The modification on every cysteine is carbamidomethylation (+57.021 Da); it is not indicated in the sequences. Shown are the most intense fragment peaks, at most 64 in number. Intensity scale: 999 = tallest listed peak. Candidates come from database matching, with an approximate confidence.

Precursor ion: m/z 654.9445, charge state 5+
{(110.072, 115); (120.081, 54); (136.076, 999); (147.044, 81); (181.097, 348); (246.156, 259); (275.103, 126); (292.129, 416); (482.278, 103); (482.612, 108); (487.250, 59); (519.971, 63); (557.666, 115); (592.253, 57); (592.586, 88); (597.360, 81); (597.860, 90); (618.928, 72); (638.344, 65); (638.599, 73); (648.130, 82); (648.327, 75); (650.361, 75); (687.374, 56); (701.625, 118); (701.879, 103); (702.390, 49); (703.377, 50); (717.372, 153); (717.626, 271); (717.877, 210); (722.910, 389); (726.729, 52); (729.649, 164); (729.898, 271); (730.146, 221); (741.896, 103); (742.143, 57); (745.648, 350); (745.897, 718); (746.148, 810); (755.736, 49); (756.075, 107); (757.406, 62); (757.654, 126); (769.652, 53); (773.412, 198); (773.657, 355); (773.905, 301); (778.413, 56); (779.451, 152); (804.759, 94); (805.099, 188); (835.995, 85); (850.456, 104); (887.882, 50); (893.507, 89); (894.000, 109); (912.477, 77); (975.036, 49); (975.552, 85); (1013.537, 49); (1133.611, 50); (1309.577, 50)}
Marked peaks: imm H (110.072) | imm F (120.081) | imm Y (136.076) | y2 (246.156) | b2-NH3 (275.103) | b2 (292.129) | y12³⁺ (482.278) | y12³⁺ M+1 (482.612) | y13³⁺ (519.971) | y14³⁺ (557.666) | y10²⁺ (597.360) | y10²⁺ M+1 (597.860) | y16³⁺ (650.361) | y12²⁺ (722.910) | y18³⁺ (726.729) | y19³⁺ (755.736) | y19³⁺ M+1 (756.075) | y13²⁺ (779.451) | y20³⁺ (804.759) | y20³⁺ M+1 (805.099) | y14²⁺ (835.995) | y21³⁺ (850.456) | y15²⁺ (893.507) | y16²⁺ (975.036)
Top candidate: YQLGM(+15.99)LHFSTQYDLLHNHLTVRVIEAR (90%)
Share of listed intensity explained: 39%
Bonds covered: 12 of 26
From protein: Synaptotagmin-17 (SYT17, Q9BSW7)
Species: Homo sapiens
Stretches of unproven order: Y1-Q2, L3-L6, T10-Q11, H16-N17, H18-E25, A26-R27

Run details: The analysed material came from Homo sapiens. Proteolytic enzyme: trypsin. The fragments were produced by HCD.